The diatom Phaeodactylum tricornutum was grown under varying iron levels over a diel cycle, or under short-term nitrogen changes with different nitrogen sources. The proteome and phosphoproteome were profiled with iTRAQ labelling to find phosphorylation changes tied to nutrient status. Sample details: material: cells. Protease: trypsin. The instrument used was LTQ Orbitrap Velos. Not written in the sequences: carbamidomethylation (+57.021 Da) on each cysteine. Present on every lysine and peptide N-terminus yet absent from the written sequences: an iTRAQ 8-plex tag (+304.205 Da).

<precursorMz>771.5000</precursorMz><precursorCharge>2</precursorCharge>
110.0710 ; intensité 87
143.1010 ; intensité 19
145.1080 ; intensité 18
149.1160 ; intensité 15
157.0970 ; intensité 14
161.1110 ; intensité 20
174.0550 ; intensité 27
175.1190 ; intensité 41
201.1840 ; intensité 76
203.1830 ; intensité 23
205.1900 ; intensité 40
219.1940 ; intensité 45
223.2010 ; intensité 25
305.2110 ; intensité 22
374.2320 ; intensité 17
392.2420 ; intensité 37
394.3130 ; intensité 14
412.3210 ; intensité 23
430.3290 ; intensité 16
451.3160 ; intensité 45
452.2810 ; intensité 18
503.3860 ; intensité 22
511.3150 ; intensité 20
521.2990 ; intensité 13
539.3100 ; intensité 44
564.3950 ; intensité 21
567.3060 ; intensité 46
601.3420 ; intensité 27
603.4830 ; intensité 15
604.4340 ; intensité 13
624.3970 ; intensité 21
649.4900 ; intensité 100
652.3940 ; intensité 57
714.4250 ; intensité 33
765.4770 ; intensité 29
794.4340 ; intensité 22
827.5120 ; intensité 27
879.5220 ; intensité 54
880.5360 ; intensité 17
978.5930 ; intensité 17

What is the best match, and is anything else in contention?
SFLLNVLK (confidence 99%)

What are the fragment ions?
305.2110 whole tag, 392.2420 b1, 451.3160 y1, 511.3150 a2, 521.2990 b2-H2O, 539.3100 b2, 564.3950 y2, 624.3970 a3, 652.3940 b3, 765.4770 b4, 879.5220 b5, 978.5930 b6